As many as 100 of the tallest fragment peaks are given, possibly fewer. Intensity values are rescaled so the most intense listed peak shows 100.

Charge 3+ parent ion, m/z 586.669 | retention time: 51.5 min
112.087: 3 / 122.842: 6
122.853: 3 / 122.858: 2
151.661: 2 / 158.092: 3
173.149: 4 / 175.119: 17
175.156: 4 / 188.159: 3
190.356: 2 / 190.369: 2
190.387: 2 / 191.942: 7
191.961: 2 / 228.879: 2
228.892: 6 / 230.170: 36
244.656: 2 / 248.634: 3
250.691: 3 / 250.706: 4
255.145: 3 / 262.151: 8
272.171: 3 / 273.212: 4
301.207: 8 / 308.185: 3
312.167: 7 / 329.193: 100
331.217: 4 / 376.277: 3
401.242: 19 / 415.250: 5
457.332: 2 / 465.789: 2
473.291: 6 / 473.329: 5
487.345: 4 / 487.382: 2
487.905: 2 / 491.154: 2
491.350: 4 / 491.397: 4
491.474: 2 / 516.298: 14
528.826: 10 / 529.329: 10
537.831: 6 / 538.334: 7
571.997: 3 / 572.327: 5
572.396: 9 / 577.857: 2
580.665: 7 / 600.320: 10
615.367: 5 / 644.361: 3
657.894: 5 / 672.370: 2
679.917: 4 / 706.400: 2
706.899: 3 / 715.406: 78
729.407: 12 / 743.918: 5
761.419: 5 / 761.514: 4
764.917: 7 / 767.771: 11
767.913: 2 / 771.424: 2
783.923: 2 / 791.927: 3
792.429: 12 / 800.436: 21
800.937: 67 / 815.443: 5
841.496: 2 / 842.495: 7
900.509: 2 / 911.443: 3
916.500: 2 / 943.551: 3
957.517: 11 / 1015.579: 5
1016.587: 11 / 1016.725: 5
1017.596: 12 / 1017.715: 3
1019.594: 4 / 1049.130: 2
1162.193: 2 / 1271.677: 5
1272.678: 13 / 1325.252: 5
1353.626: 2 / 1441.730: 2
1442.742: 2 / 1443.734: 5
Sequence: [TMT6plex]-ANTVNIDK[TMT6plex]DGPR
Confidence in the match: 99%
Other candidates: none close
Elemental formula: C69[13C]8H130N20[15N]2O24
Intensity explained: 48%
Bonds covered: 11 of 11
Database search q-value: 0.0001
Measured neutral mass: 1756.985 Da
Stretches of unproven order: none
Peak annotations:
ion	m/z
R-NH3 immonium	112.087
y(1)-NH3	158.092
y(1)	175.119
intact tag	230.170
y(2)-NH3	255.145
y(2)	272.171
a(1)	273.212
b(1)	301.207
y(3)-NH3	312.167
y(3)	329.193
y(5)++	401.242
b(2)	415.250
internal DK[TMT6plex]	473.291
b(3)	516.298
y(8)++	572.327
precursor-H2O+++	580.665
b(4)	615.367
b(8)++	657.894
y(10)++	672.370
b(9)-H2O++	706.400
b(9)-NH3++	706.899
b(9)++	715.406
b(5)	729.407
b(10)++	743.918
b(11)-NH3++	783.923
b(6)	842.495
y(6)	916.500
b(7)	957.517

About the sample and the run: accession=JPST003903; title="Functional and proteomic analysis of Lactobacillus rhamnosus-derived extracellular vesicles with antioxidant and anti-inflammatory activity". Origin (species): Lacticaseibacillus rhamnosus. Digestion: trypsin. Peptides were fragmented with HCD.